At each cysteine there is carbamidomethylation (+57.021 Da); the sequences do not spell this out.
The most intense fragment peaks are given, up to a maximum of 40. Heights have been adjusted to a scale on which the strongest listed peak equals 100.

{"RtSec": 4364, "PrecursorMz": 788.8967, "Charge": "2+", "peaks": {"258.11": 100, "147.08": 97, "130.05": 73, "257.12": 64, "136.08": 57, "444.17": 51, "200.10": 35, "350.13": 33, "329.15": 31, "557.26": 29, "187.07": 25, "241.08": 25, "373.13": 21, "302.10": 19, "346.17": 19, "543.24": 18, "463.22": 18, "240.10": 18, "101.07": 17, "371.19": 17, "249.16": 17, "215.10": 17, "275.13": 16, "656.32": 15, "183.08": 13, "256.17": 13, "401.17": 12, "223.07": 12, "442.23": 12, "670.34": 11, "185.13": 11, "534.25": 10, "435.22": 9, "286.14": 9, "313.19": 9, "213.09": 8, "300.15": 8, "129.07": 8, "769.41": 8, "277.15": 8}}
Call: VDADAALLGEYIAQQ (prob. 0.99)
Modifications: none
Molecular formula: C69H109N17O25
Matched intensity: 81%
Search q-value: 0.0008
Taxon: Synechococcus elongatus
Observed mass: 1575.779 Da
Peptide ends: one end was not made by the enzyme
What each peak is: 258.11 y2-NH3; 147.08 y1; 130.05 y1-NH3; 257.12 y2-H2O; 136.08 imm Y; 200.10 int. AQ; 350.13 int. GEY; 329.15 y3-NH3; 187.07 int. DA; 373.13 int. DADA; 302.10 int. DAD; 346.17 y3; 543.24 b6; 463.22 int. LGEY; 101.07 imm Q; 371.19 int. DAAL; 249.16 int. YI-CO; 215.10 b2; 275.13 y2; 656.32 b7; 256.17 int. AAL; 401.17 b4; 442.23 y4-NH3; 185.13 int. AL; 286.14 b3; 313.19 int. IAQ; 300.15 int. LGE; 129.07 y1-H2O; 769.41 b8; 277.15 int. YI

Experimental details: The sample was taken from Synechococcus elongatus PCC 7942 = FACHB-805. Isolated thylakoid membranes digested in-solution with trypsin (Rapigest, ammonium bicarbonate), C18 StageTip desalting; nanoLC-MS/MS on a Q Exactive in data-dependent top-10 mode; label-free quantification in Progenesis QI. Sample conditions: strain: PCC 7942; material: isolated thylakoid membranes; genotype: wild type; medium: BG11; treatment: growth light (40 µmol photons m-2 s-1); time: 14 days. Proteins were digested with trypsin. Acquired on Q Exactive.